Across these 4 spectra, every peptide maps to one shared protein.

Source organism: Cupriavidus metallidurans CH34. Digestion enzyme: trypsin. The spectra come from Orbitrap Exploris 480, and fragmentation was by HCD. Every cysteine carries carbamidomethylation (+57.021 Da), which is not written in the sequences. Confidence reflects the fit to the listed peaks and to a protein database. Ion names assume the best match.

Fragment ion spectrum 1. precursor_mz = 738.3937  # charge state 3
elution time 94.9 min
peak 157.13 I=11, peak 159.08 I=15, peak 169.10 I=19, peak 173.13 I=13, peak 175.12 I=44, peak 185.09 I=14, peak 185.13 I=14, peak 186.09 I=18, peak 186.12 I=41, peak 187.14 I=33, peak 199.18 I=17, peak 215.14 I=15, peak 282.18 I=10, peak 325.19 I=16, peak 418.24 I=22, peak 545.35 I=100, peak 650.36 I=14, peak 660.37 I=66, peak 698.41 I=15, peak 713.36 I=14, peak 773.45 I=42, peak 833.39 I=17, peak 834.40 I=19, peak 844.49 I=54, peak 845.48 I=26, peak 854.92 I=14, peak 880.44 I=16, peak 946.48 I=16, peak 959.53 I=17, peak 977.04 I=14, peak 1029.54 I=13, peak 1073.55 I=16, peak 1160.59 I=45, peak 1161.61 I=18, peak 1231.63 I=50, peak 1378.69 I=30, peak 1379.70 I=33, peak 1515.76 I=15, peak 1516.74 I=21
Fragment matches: y1 at 175.12, y5 at 545.35, y6 at 660.37, y7 at 773.45, y8 at 844.49, y10 at 1073.55, y11 at 1160.59, y12 at 1231.63, y13 at 1378.69, y14 at 1515.76, b2 at 186.12, b7 at 698.41, b8++ at 418.24, b2-NH3 at 169.10, b17-NH3++ at 854.92, internal AL-CO at 157.13, internal AS at 159.08, internal AL at 185.13, internal GQ at 186.09, internal LT-CO at 187.14, internal LT at 215.14, y13 isotope at 1379.70
ID: GKGQLTIHFASNDALDGVLTR, near certain, 99%

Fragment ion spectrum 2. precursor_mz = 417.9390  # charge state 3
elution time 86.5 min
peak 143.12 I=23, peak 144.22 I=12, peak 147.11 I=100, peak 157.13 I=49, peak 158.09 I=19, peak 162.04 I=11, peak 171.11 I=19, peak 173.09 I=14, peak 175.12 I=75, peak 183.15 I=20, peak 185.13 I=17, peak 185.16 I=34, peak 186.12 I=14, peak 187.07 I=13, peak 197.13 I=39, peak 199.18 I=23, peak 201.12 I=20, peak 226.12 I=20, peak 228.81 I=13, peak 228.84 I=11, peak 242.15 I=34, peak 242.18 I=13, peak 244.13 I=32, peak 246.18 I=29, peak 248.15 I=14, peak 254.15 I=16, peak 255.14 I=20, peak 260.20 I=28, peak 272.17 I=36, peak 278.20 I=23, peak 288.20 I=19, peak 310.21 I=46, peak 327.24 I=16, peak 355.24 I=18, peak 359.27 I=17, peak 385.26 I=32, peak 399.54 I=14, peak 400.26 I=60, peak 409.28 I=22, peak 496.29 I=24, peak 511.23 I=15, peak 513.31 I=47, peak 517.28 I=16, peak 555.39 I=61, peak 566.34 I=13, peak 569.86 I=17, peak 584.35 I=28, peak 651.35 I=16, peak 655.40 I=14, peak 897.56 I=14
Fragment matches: y1 at 147.11, y2 at 246.18, y3 at 359.27, y5 at 555.39, y5++ at 278.20, y8 at 897.56, y11++ at 569.86, b2 at 185.13, b3 at 242.15, b4 at 355.24, a2 at 157.13, a4 at 327.24, internal PVL at 310.21, internal VPVL at 409.28
ID: LAGLDKVPVLVK, near certain, 99%

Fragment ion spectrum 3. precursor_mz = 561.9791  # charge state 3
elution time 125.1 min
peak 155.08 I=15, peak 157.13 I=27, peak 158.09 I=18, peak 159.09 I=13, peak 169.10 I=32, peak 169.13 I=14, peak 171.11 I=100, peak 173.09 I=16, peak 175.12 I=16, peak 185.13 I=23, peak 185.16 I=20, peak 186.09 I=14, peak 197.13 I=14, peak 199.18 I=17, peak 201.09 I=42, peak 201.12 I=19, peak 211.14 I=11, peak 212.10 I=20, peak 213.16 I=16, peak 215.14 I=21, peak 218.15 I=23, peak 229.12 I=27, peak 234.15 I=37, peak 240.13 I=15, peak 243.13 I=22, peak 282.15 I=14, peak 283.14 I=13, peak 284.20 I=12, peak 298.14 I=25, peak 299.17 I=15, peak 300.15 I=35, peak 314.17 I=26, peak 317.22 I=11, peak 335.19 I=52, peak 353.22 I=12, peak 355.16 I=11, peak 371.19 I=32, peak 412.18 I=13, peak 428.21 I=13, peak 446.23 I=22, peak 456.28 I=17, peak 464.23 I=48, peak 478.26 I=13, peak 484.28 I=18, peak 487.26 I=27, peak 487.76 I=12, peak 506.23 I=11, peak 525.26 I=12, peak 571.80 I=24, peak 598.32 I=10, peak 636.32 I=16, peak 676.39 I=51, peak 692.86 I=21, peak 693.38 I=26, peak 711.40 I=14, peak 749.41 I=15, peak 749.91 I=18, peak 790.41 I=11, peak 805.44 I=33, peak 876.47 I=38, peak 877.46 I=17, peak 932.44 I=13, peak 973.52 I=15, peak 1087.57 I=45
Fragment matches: y2 at 234.15, y3 at 335.19, y4 at 464.23, y6 at 676.39, y7 at 805.44, y8 at 876.47, y9 at 973.52, y9++ at 487.26, y11 at 1087.57, b2 at 171.11, b3 at 300.15, b4 at 371.19, b5 at 484.28, b8 at 711.40, y4-H2O at 446.23, y9-H2O++ at 478.26, b3-H2O at 282.15, a5 at 456.28, internal GP at 155.08, internal AL-CO at 157.13, internal PA at 169.10, internal EA-CO at 173.09, internal AL at 185.13, internal IV-CO at 185.16, internal EA at 201.09, internal VE-CO at 201.12, internal GGP at 212.10, internal IV at 213.16, internal LE-CO at 215.14, internal VE at 229.12, internal LE at 243.13, internal GGPA at 283.14, internal LLG at 284.20, internal PAE at 298.14, internal LEA at 314.17, internal GPAE at 355.16
ID: GLEALLGGPAEIVETSK, near certain, 99%

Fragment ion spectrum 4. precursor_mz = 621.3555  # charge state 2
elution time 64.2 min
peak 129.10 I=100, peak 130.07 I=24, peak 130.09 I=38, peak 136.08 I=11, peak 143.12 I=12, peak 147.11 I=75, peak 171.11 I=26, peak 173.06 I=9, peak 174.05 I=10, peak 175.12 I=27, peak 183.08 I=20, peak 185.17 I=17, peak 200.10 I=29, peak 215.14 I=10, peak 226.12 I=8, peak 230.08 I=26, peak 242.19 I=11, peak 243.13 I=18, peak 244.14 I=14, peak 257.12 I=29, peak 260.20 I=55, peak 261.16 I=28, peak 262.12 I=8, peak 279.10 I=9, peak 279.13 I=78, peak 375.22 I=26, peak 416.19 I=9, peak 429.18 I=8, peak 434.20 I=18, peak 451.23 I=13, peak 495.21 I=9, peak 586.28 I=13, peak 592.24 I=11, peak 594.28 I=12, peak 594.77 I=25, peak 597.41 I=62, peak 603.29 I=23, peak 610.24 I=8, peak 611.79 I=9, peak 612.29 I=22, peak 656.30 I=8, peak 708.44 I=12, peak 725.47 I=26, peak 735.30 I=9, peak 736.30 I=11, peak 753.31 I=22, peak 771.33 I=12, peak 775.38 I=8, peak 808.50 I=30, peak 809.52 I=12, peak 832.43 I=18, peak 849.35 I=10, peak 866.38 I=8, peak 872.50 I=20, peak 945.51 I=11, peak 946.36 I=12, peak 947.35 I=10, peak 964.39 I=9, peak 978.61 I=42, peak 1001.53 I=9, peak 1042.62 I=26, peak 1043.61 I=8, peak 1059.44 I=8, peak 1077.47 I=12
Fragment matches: y1 at 175.12, y5 at 597.41, y6 at 725.47, y7 at 872.50, y9 at 1042.62, b2 at 200.10, b3 at 257.12, y6-NH3 at 708.44, y7-CH4SO at 808.50, y9-CH4SO at 978.61, b2-NH3 at 183.08
ID: AQGLM(+15.99)QPILVR, near certain, 99%

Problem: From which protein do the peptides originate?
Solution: Exonuclease involved in chromosome partitioning ParB (parB, Q1LHK1).

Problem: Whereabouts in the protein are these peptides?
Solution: GLEALLGGPAEIVETSK (15-31), AQGLMQPILVR (69-79), LAGLDKVPVLVK (101-112), GKGQLTIHFASNDALDGVLTR (272-292).

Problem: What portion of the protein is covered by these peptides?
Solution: Together they cover 61 out of 300 residues (20%).